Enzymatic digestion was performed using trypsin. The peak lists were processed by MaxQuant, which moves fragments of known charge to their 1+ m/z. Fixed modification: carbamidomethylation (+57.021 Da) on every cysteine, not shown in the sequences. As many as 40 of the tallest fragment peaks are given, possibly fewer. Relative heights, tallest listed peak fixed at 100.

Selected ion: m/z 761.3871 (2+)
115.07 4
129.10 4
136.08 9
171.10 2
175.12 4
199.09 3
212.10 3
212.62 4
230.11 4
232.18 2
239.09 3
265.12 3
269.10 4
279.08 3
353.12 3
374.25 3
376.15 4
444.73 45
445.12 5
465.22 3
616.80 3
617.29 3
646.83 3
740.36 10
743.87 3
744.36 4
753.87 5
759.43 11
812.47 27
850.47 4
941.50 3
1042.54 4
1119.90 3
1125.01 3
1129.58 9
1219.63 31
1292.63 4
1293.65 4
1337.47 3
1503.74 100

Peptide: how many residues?
Its length is 13 residues.

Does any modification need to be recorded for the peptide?
No, there is none to report.

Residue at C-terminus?
R = arginine.

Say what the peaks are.
immonium Y (136.08) | y1 (175.12) | b2-H2O (212.10) | b2 (230.11) | y3 (374.25) | b3-NH3 (376.15) | y11(2+) (646.83) | y7 (812.47) | y8 (941.50) | y9 (1042.54) | y10 (1129.58) | y11 (1292.63)

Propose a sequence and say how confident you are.
QTYSTEPNNLKAR
Conf.: 99%

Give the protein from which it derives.
Large ribosomal subunit protein eL28 (RPL28, P46779, Homo sapiens), residues 23 to 35; the same sequence is also encoded elsewhere (other genes: 1).